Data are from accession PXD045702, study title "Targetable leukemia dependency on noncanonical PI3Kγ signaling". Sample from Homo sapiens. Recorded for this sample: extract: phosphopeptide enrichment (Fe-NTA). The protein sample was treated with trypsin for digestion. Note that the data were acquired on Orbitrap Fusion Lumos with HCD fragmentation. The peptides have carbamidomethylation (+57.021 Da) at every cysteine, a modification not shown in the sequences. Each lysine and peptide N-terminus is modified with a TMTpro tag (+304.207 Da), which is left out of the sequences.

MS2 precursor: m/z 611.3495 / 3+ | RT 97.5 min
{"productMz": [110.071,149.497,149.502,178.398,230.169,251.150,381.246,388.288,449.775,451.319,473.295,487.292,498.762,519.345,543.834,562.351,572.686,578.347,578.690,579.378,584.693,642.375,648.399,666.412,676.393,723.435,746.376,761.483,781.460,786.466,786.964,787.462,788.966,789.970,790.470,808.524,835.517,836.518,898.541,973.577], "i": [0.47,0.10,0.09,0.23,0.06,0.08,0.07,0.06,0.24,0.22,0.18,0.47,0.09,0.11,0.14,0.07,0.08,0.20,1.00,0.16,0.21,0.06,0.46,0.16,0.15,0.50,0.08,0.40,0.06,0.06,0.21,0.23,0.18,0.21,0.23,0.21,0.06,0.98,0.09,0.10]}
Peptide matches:
1) TLFGLHLS(ph)QK, probability 99%
Modifications: phosphorylation on S8
Calculated monoisotopic mass: 1831.0254 Da
Precursor mass error: +0.7 ppm
Share of listed intensity explained: 73%
From protein: Bifunctional purine biosynthesis protein ATIC (ATIC, P31939)
Residues: 380-389
Organism: Homo sapiens
Measured neutral mass: 1831.027 Da
What each peak is: 578.69 parent-H3PO4+++, 836.52 b_5, 723.44 b_4, 110.07 imm. H, 487.29 b_6++, 648.40 b_3-H2O, 761.48 y_4-H3PO4, 449.78 y_5-H3PO4++, 451.32 y_1, 808.52 a_5, 578.35 b_8-H3PO4++, 666.41 b_3, 579.38 y_2, 543.83 b_7++, 519.35 b_2, 973.58 b_6, 898.54 y_5-H3PO4, 498.76 y_5++, 746.38 y_3, 251.15 LH internal, 562.35 y_2-NH3, 381.25 y_4-H3PO4++, 642.38 b_9-H3PO4++